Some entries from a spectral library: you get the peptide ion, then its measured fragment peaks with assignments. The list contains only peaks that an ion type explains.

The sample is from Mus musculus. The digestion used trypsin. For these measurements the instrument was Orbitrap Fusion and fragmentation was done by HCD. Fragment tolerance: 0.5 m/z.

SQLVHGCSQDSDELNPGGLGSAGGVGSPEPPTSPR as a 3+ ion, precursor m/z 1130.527
175.10/10% <y1>; 216.07/9% <b2>; 272.20/19% <y2>; 327.90/13% <y6++>
359.15/9% <y3>; 540.23/7% <y5-NH3>; 654.34/87% <y6>; 655.33/27% <y6 isotope>
693.84/17% <b13++>; 698.30/8% <y15++>; 725.41/14% <b7>; 774.49/9% <y17-H2O++>
880.43/68% <y8>; 881.41/29% <y8 isotope>; 889.11/100% <y20++>; 967.48/26% <y9>
1024.49/74% <y10>; 1025.55/41% <y10 isotope>; 1123.59/25% <y11>; 1237.63/38% <y13>
1238.61/34% <y13 isotope>; 1255.74/12% <b27++>; 1308.61/9% <y14>; 1309.73/9% <y14 isotope>
1395.68/9% <y15>; 1452.76/15% <y16>
Est. probability: 99%

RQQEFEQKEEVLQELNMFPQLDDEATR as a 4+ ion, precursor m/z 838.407
120.21/12% <imm F>; 129.13/9% <a1>; 258.18/7% <y2-H2O>; 285.16/7% <b2>
347.25/4% <y3>; 476.29/7% <y4>; 522.80/36% <y9++>; 591.39/8% <y5>
596.47/10% <y10++>; 601.45/9% <b14+++>; 671.44/5% <b5-H2O>; 689.42/8% <b5>
706.42/12% <y6>; 716.59/15% <b11++>; 773.13/18% <b12++>; 819.45/20% <y7>
901.68/39% <b14++>; 946.49/11% <b7>; 947.47/17% <y8>; 958.30/14% <b15++>
1015.28/61% <b16++>; 1044.52/100% <y9>; 1045.50/50% <y9 isotope>; 1080.79/31% <b17++>
1154.25/15% <b18++>; 1191.62/13% <y10>; 1192.68/9% <y10 isotope>; 1266.86/3% <b20++>
Est. probability: 99%

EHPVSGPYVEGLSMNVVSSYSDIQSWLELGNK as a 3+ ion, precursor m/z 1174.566
129.10/48% <y1-H2O>; 136.02/47% <imm Y>; 147.08/22% <y1>; 249.17/22% <b2-H2O>
261.11/27% <y2>; 267.11/37% <b2>; 318.15/62% <y3>; 431.22/64% <y4>
550.37/23% <b5>; 560.27/62% <y5>; 633.32/26% <b12++>; 673.44/43% <y6>
676.81/32% <b13++>; 777.22/26% <y13++>; 790.44/29% <b15-H2O++>; 799.53/47% <b15++>
849.23/100% <b16++>; 859.49/34% <y7>; 867.42/30% <b8>; 898.59/38% <b17++>
946.57/55% <y8>; 966.43/46% <b9>; 1074.57/64% <y9>; 1075.68/33% <y9 isotope>
1095.54/51% <b10>; 1214.11/32% <y22++>; 1265.54/47% <b12>; 1278.85/35% <y23++>
1302.79/48% <y11>; 1389.71/50% <y12>
Est. probability: 99%

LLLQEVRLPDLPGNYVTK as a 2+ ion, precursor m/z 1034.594
129.08/48% <y1-H2O>; 136.09/49% <imm Y>; 147.06/24% <y1>; 199.10/34% <a2>
227.15/37% <b2>; 248.09/54% <y2>; 347.14/26% <y3>; 450.22/18% <b4-H2O>
468.19/23% <b4>; 778.43/55% <y7>; 852.57/38% <b7>; 891.58/59% <y8>
1103.60/37% <y10>; 1177.67/100% <b10>; 1178.77/94% <b10 isotope>; 1290.73/34% <b11>
Est. probability: 99%